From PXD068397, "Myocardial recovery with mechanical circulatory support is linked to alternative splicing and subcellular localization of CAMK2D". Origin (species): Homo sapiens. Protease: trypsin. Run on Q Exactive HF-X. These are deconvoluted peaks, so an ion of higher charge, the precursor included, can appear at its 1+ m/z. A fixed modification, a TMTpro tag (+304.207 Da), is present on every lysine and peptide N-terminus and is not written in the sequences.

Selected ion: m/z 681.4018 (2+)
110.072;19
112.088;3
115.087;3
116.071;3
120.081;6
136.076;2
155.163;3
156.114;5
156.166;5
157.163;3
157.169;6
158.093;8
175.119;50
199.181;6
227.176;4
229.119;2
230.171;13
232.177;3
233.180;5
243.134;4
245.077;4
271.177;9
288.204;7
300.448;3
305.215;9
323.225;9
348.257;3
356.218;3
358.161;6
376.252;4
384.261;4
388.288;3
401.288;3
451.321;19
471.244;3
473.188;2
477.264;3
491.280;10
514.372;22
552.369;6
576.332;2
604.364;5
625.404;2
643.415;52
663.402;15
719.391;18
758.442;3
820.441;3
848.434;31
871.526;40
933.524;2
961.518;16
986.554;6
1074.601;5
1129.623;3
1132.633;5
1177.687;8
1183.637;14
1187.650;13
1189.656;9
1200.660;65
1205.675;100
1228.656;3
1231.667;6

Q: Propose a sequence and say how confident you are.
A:
#1 ADLDELLIR, 0.99

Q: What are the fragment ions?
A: 175.119 y1 | 288.204 y2 | 401.288 y3 | 514.372 y4 | 643.415 y5 | 758.442 y6 | 871.526 y7 | 986.554 y8 | 376.252 b1 | 491.280 b2 | 604.364 b3 | 719.391 b4 | 848.434 b5 | 961.518 b6 | 1074.601 b7 | 158.093 y1-NH3 | 271.177 y2-NH3 | 384.261 y3-NH3 | 625.404 y5-H2O | 348.257 a1 | 820.441 a5 | 933.524 a6 | 199.181 internal LL-CO | 227.176 internal LL | 229.119 internal DL | 243.134 internal EL | 245.077 internal DE | 356.218 internal ELL | 358.161 internal LDE | 471.244 internal LDEL | 473.188 internal DLDE | 112.088 immonium R-NH3 | 305.215 intact tag

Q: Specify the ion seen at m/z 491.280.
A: m/z 491.280 is due to b2, that is, the first 2 residues (AD), charge 1+.

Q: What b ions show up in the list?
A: b1, b2, b3, b4, b5, b6 and b7.